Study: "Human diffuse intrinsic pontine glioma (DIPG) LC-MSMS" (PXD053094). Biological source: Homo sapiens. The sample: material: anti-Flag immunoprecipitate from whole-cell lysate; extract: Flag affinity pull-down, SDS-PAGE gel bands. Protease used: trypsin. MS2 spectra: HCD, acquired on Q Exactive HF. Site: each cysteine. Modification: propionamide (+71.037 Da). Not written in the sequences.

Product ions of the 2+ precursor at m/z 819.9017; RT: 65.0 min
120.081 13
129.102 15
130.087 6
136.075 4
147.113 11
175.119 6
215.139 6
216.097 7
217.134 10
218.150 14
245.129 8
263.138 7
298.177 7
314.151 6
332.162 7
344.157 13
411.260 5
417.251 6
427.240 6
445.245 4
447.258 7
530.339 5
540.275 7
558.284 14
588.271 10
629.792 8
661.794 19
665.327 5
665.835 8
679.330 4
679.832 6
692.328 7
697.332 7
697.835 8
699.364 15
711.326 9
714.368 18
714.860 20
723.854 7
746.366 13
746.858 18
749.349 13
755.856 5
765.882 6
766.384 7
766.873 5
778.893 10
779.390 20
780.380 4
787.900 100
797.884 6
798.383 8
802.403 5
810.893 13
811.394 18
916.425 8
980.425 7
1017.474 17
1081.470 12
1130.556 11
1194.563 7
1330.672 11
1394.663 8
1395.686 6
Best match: FPSLLTHNENM(+15.99)VAK and a sodium ion in place of a proton (+21.982 Da), position not fixed by the fragments
P(correct): 90%
Species: Homo sapiens
Precursor neutral mass: 1637.789 Da
Fragment ions: 120.081 (imm. F); 129.102 (y1-H2O); 130.087 (y1-NH3); 147.113 (y1); 217.134 (a2); 218.150 (y2); 245.129 (b2); 298.177 (internal PSL); 314.151 (b3-H2O); 332.162 (b3); 411.260 (internal PSLL); 417.251 (a4); 427.240 (b4-H2O); 445.245 (b4); 588.271 (b10++); 661.794 (b11++); 665.327 (y6-CH4SO); 697.835 (y12++); 711.326 (b12++); 714.368 (y13-CH4SO++); 746.366 (y13++); 787.900 (prec-CH4SO++); 810.893 (prec-H2O++); 811.394 (prec-NH3++); 916.425 (y8-CH4SO); 980.425 (y8); 1017.474 (y9-CH4SO); 1081.470 (y9); 1130.556 (y10-CH4SO); 1194.563 (y10); 1330.672 (y12-CH4SO); 1394.663 (y12)